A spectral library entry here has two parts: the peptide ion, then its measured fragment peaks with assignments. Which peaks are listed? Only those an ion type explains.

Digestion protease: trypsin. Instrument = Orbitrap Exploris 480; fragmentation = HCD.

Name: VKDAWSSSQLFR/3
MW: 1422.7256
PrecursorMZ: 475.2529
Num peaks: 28
101.07 17 Q immonium
120.08 31 F immonium
129.11 6 R immonium
147.08 10 internal SS-CO
157.06 12 internal SS-H2O
158.09 9 y1-NH3+
159.09 70 W immonium
175.07 6 internal SS
175.12 40 y1+
216.10 14 internal SQ
228.17 12 b2+
300.66 8 b5++
305.16 13 y2-NH3+
322.19 54 y2+
325.19 6 b3-H2O+
373.16 7 internal DAW
435.27 100 y3+
501.25 17 internal KDAW
546.31 38 y4-NH3+
563.33 71 y4+
600.32 8 b5+
633.34 14 y5-NH3+
650.37 78 y5+
669.34 9 b6-H2O+
687.35 8 b6+
737.40 52 y6+
774.38 7 b7+
824.43 24 y7+
ID confidence: confident, 98%

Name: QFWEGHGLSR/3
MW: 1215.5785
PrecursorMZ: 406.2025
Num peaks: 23
102.06 8 E immonium
110.07 58 H immonium
120.08 49 F immonium
158.09 16 y1-NH3+
159.09 77 W immonium
175.12 12 y1+
195.09 18 internal GH
258.12 18 b2-H2O+
262.15 12 y2+
285.16 37 y5++
313.67 35 y6++
369.19 54 y7-H2O++
375.24 11 y3+
378.20 29 y7++
400.20 59 p-H2O+++
432.26 100 y4+
462.72 56 y8-NH3++
471.24 33 y8++
521.75 8 b9++
569.32 14 y5+
626.34 45 y6+
630.27 16 b5-H2O+
755.38 19 y7+
ID confidence: confident, 99%

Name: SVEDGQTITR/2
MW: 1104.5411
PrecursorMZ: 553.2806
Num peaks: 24
102.06 4 E immonium
158.09 2 y1-NH3+
159.11 100 a2+
175.12 10 y1+
186.09 2 internal GQ
187.11 31 b2+
201.13 1 internal VE-CO
217.08 2 internal ED-CO
227.07 2 internal ED-H2O
229.12 1 internal VE
245.08 2 internal ED
276.17 11 y2+
301.12 3 internal DGQ
316.15 3 b3+
389.25 6 y3+
490.30 15 y4+
618.36 3 y5+
658.36 3 y6-NH3+
675.38 32 y6+
772.40 2 y7-H2O+
790.41 41 y7+
901.45 12 y8-H2O+
902.43 6 y8-NH3+
919.45 87 y8+
ID confidence: confident, 99%

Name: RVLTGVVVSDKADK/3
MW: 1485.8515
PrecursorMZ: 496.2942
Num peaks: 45
129.10 13 y1-H2O+
130.09 4 y1-NH3+
147.11 6 y1+
171.15 9 internal VV-CO
199.14 4 internal VV
222.63 1 y4-NH3++
226.65 2 b4-H2O++
244.13 3 y2-H2O+
255.16 4 b5-H2O++
262.14 3 y2+
313.15 2 internal SDK-H2O
313.70 2 b6++
315.17 2 y3-H2O+
331.16 3 internal SDK
332.17 8 y6++
333.18 7 y3+
363.24 2 b7++
369.26 2 b3+
381.71 13 y7++
402.20 4 internal SDKA
431.24 7 y8++
443.26 2 y4-H2O+
452.30 1 b4-H2O+
461.27 10 y4+
470.31 2 b4+
490.29 2 p-H2O+++
499.34 2 a5+
527.33 61 b5+
576.30 10 y5+
598.41 24 a6+
609.37 1 b6-NH3+
613.37 2 b12++
626.40 100 b6+
645.32 6 y6-H2O+
663.33 65 y6+
670.88 5 b13++
697.48 14 a7+
725.47 47 b7+
744.39 5 y7-H2O+
762.40 56 y7+
796.55 2 a8+
824.54 5 b8+
843.47 2 y8-H2O+
861.47 18 y8+
1026.60 2 b10+
ID confidence: confident, 99%

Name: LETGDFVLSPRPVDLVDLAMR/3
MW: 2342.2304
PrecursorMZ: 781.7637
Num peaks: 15
102.06 17 E immonium
120.08 33 F immonium
175.12 16 y1+
215.14 60 a2+
243.14 45 b2+
490.28 22 y4+
691.39 22 y12++
734.90 32 y13++
791.45 71 y14++
840.98 33 y15++
841.49 39 y15++ 13C
914.52 42 y16++
1000.55 44 y18++
1051.07 100 y19++
1115.59 19 y20++
ID confidence: probable, 90%